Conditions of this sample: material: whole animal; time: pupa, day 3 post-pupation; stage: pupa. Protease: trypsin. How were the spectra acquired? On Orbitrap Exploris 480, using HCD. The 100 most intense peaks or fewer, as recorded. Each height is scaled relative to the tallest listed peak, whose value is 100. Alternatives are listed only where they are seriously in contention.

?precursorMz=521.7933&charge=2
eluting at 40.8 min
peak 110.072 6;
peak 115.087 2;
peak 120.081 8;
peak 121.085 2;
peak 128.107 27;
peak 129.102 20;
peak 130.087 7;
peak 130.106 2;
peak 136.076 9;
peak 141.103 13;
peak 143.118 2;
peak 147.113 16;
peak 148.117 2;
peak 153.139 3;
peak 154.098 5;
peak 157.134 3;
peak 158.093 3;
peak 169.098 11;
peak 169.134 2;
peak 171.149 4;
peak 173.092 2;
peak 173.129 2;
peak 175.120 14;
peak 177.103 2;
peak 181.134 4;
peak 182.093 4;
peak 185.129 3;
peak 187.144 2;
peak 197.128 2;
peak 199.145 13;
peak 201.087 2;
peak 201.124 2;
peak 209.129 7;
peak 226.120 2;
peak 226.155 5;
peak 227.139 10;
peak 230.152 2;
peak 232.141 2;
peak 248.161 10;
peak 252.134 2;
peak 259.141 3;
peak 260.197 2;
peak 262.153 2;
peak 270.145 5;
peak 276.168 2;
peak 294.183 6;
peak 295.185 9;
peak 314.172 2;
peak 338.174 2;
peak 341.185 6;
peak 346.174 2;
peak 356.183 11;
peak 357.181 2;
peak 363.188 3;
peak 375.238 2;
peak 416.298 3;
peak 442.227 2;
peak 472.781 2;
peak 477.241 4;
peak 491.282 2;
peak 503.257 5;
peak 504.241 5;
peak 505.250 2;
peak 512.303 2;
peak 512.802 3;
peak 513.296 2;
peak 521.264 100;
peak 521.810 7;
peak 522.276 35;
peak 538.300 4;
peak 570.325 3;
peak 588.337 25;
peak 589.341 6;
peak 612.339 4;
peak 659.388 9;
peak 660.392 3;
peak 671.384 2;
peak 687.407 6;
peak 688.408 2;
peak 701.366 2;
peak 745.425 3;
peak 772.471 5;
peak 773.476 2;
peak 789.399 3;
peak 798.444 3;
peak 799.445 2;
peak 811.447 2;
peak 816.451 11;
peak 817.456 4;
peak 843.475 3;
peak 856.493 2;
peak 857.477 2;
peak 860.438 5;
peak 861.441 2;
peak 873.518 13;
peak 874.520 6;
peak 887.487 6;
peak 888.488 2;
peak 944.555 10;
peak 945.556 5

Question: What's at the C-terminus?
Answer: K, lysine.

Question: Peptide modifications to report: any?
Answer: Yes, it is modified: acetylation on the N-terminus.

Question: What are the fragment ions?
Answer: a(1) (128.107); y(1)-H2O (129.102); y(1)-NH3 (130.087); y(1)-H2O isotope (130.106); y(1) (147.113); y(1) isotope (148.117); a(2) (199.145); b(2)-H2O (209.129); b(2) (227.139); y(2)-H2O (230.152); y(2) (248.161); b(3)-H2O (338.174); internal PKD (341.185); b(3) (356.183); y(3) (363.188); y(4) (491.282); y(5)-H2O (570.325); y(5) (588.337); y(5) isotope (589.341); y(6) (687.407); y(6) isotope (688.408); y(7)-H2O (798.444); y(7)-H2O isotope (799.445); y(7) (816.451); y(7) isotope (817.456); y(8) (887.487); y(8) isotope (888.488)

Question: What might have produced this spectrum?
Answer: (+42.01)-LAEVPKDTK [0.85] / something unlisted [0.15]

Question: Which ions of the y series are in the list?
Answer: y1, y2, y3, y4, y5, y6, y7 and y8.

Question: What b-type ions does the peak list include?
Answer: b2 and b3.